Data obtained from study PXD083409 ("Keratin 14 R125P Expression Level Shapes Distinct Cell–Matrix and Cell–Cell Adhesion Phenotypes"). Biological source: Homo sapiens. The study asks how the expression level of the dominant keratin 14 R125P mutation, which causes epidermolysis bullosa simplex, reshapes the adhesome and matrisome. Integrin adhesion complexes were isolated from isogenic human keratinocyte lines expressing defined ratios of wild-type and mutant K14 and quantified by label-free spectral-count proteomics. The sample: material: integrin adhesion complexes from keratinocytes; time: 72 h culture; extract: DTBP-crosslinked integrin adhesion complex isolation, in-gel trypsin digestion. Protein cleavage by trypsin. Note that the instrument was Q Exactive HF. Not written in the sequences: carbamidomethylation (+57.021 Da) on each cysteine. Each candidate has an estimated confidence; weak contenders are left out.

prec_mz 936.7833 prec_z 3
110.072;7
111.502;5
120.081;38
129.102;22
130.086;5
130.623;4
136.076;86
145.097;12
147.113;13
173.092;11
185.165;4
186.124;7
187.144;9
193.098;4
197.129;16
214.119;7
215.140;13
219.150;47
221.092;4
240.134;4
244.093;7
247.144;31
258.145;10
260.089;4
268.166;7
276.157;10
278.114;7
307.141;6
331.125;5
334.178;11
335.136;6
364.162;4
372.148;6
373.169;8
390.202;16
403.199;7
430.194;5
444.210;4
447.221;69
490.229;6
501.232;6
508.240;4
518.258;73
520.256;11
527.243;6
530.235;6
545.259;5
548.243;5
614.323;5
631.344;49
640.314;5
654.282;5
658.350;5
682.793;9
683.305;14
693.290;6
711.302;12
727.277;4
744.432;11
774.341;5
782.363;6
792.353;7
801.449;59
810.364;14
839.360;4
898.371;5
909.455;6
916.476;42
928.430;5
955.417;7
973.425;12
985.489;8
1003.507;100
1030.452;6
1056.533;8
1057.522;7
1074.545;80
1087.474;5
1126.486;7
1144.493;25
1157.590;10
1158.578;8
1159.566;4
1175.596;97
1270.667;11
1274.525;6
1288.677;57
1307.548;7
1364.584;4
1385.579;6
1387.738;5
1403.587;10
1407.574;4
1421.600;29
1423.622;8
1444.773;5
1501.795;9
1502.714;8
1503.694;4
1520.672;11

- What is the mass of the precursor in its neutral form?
  Applying (m/z − 1.00728) × 3 yields 2807.328 Da.

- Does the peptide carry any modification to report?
  None to report.

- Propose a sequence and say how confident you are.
  FVSSSSSGAYGGGYGGVLTASDGLLAGNEK (0.99)

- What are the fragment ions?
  {"y1": 147.113, "y2": 276.157, "y3": 390.202, "y4": 447.221, "y5": 518.258, "y6": 631.344, "y7": 744.432, "y8": 801.449, "y9": 916.476, "y10": 1003.507, "y11": 1074.545, "y12": 1175.596, "y13": 1288.677, "y14": 1387.738, "y15": 1444.773, "y16": 1501.795, "b2": 247.144, "b3": 334.178, "b5": 508.240, "b9": 810.364, "b10": 973.425, "b11": 1030.452, "b12": 1087.474, "b13": 1144.493, "b14": 1307.548, "b15": 1364.584, "b16": 1421.600, "b17": 1520.672, "y1-18": 129.102, "y1-17": 130.086, "y2-18": 258.145, "y3-17": 373.169, "y4-17": 430.194, "y5-17": 501.232, "y6-17": 614.323, "y10-18": 985.489, "y11-18": 1056.533, "y11-17": 1057.522, "y12-18": 1157.590, "y12-17": 1158.578, "y13-18": 1270.667, "y20-18^2": 909.455, "b4-18": 403.199, "b5-18": 490.229, "b9-18": 792.353, "b10-18": 955.417, "b13-18": 1126.486, "b16-18": 1403.587, "a2": 219.150, "int(TA-28)": 145.097, "int(TA)": 173.092, "int(LT-28)": 187.144, "int(YG-28)": 193.098, "int(LT-18)": 197.129, "int(GGV)": 214.119, "int(LT)": 215.140, "int(YG)": 221.092, "int(NE)": 244.093, "int(SDG)": 260.089, "int(YGG)": 278.114, "int(ASDG)": 331.125, "int(YGGG)": 335.136, "imm. F": 120.081, "imm. Y": 136.076}